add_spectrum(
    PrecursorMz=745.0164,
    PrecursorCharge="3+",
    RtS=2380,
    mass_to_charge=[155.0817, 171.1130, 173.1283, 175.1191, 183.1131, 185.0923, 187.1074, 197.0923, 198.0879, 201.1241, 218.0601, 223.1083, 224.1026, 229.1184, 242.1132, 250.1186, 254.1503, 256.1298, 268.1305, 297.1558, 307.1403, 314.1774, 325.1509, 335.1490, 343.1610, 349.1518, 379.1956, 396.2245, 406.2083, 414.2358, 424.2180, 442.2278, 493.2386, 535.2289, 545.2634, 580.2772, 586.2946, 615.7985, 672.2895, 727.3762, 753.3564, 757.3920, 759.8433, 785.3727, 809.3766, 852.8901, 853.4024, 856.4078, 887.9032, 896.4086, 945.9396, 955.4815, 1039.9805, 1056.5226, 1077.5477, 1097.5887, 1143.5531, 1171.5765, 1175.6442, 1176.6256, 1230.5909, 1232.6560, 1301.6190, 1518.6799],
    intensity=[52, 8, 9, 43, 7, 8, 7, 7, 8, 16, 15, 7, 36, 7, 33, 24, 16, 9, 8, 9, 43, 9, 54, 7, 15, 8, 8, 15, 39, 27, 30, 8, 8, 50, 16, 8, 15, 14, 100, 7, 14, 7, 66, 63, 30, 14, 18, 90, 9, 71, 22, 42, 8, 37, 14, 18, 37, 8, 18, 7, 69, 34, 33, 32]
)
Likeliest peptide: GPSTVSSVGC(cam)ASSTVALHEAC(cam)R [0.99]
Modified residues: carbamidomethylation on C10 and carbamidomethylation on C21
Chemical formula: C89H149N29O34S2
Error: +0.5 ppm
Explained intensity: 74%
Bond coverage: 18 of 21
Peak annotations:
  155.0817 b(2)
  171.1130 int(VA)
  173.1283 int(TV-CO)
  175.1191 y(1)
  183.1131 int(TV-H2O)
  185.0923 int(PS)
  187.1074 int(VS)
  201.1241 int(TV)
  218.0601 int(GC(cam))
  224.1026 b(3)-H2O
  242.1132 b(3)
  325.1509 b(4)-H2O
  335.1490 y(2)
  343.1610 b(4)
  414.2358 a(5)
  424.2180 b(5)-H2O
  442.2278 b(5)
  535.2289 y(4)
  615.7985 y(11) 2+
  672.2895 y(5)
  759.8433 y(14) 2+
  785.3727 y(6)
  809.3766 y(15) 2+
  852.8901 y(16) 2+
  856.4078 y(7)
  887.9032 y(17)-NH3 2+
  896.4086 y(17) 2+
  945.9396 y(18) 2+
  955.4815 y(8)
  1039.9805 y(20) 2+
  1056.5226 y(9)
  1143.5531 y(10)
  1230.5909 y(11)
  1301.6190 y(12)
  1518.6799 y(14)

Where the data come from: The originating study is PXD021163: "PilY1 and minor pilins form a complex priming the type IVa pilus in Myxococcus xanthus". Species of origin: Myxococcus xanthus DK 1622. Conditions of this sample: strain: DK1622 derivative. Cleaved with trypsin. Measurements were performed with Q Exactive as the instrument.